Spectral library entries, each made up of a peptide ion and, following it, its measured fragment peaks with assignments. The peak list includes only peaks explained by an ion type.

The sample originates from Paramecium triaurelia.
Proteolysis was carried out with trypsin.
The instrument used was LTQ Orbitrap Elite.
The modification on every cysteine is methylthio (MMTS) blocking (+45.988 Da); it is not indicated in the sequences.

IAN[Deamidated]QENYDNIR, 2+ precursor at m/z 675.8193
101.07[3%] = immonium Q,
136.08[11%] = immonium Y,
157.13[47%] = a2,
175.12[24%] = y1,
185.13[40%] = b2,
200.14[4%] = internal-NI-CO,
228.13[10%] = internal-NI,
258.11[3%] = internal-QE,
288.20[9%] = y2,
300.15[5%] = b3,
315.13[22%] = internal-AN[Deamidated]Q,
373.13[8%] = internal-N[Deamidated]QE,
402.25[23%] = y3,
428.21[8%] = b4,
517.27[33%] = y4,
619.27[8%] = y10 2+,
680.34[35%] = y5,
794.38[49%] = y6,
923.42[100%] = y7,
1034.45[9%] = y8-NH3,
1051.48[19%] = y8,
1166.51[84%] = y9,
1237.54[37%] = y10
Estimated probability: 0.99

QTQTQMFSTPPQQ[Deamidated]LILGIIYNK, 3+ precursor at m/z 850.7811
101.07[5%] = a1,
120.08[19%] = immonium F,
136.07[5%] = immonium Y,
147.11[8%] = y1,
226.12[9%] = internal-PQ,
244.13[5%] = y2-NH3,
261.16[26%] = y2,
284.20[7%] = internal-ILG,
341.15[9%] = b3-NH3,
355.16[6%] = internal-PQQ[Deamidated],
358.17[9%] = b3,
407.19[5%] = y3-NH3,
424.22[44%] = y3,
442.19[12%] = b4-NH3,
452.21[36%] = internal-PPQQ[Deamidated],
459.22[11%] = b4,
537.30[31%] = y4,
565.30[17%] = internal-PPQQ[Deamidated]L,
570.25[14%] = b5-NH3,
587.28[17%] = b5,
650.39[12%] = y5,
678.38[12%] = internal-PPQQ[Deamidated]LI,
701.30[24%] = b6-NH3,
707.41[63%] = y6,
718.32[26%] = b6,
749.44[100%] = y13 2+,
820.49[53%] = y7,
865.38[14%] = b7,
933.57[39%] = y8,
952.42[7%] = b8,
1035.45[33%] = b9-H2O,
1046.66[21%] = y9,
1053.47[18%] = b9,
1175.71[18%] = y10,
1286.74[4%] = y11-NH3,
1303.77[6%] = y11,
1400.81[37%] = y12,
1497.87[27%] = y13
Estimated probability: 0.95

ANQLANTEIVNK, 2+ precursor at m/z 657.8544
101.07[14%] = immonium Q,
147.11[5%] = y1,
158.09[2%] = a2,
169.06[6%] = b2-NH3,
186.09[20%] = b2,
261.15[28%] = y2,
286.15[5%] = a3,
297.12[16%] = b3-NH3,
314.14[58%] = b3,
356.19[4%] = internal-NQL,
360.22[26%] = y3,
410.20[10%] = b4-NH3,
416.18[4%] = internal-ANTE,
427.23[16%] = b4,
458.22[4%] = internal-NTEI,
473.31[13%] = y4,
481.24[4%] = b5-NH3,
498.27[5%] = b5,
556.31[25%] = y10-H2O 2+,
565.31[5%] = y10 2+,
602.35[9%] = y5,
649.34[7%] = precursor-NH3 2+,
696.33[2%] = b7-NH3,
703.40[16%] = y6,
800.42[6%] = y7-NH3,
817.44[39%] = y7,
825.37[3%] = b8-NH3,
871.45[10%] = y8-NH3,
888.48[100%] = y8,
938.46[3%] = b9-NH3,
984.54[4%] = y9-NH3,
1001.56[53%] = y9,
1112.60[9%] = y10-NH3,
1129.62[12%] = y10
Estimated probability: 0.99

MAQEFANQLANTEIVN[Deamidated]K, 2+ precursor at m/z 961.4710
101.07[35%] = immonium Q,
104.05[9%] = immonium M,
147.11[18%] = y1,
175.09[20%] = a2,
200.10[17%] = internal-AQ,
203.09[23%] = b2,
230.11[8%] = internal-QE-CO,
244.13[8%] = y2-H2O,
258.11[44%] = internal-QE,
303.15[7%] = a3,
329.14[25%] = internal-AQE,
331.14[77%] = b3,
348.15[7%] = internal-EFA,
361.21[45%] = y3,
405.18[22%] = internal-QEF,
432.19[17%] = a4,
460.19[73%] = b4,
474.29[23%] = y4,
476.21[18%] = internal-AQEF,
579.26[17%] = a5,
603.34[12%] = y5,
607.25[29%] = b5,
678.29[24%] = b6,
704.38[20%] = y6,
775.31[8%] = b7-NH3,
792.34[12%] = b7,
818.43[45%] = y7,
851.43[16%] = y15-H2O 2+,
860.43[7%] = y15 2+,
889.46[100%] = y8,
903.36[15%] = b8-NH3,
920.39[22%] = b8,
952.96[10%] = precursor-NH3 2+,
1002.55[76%] = y9,
1016.45[12%] = b9-NH3,
1033.48[16%] = b9,
1104.52[6%] = b10,
1113.58[15%] = y10-NH3,
1130.61[39%] = y10,
1227.62[12%] = y11-NH3,
1244.65[87%] = y11,
1298.66[13%] = y12-NH3,
1315.69[91%] = y12,
1445.73[8%] = y13-NH3,
1462.75[62%] = y13,
1591.79[33%] = y14
Estimated probability: 0.95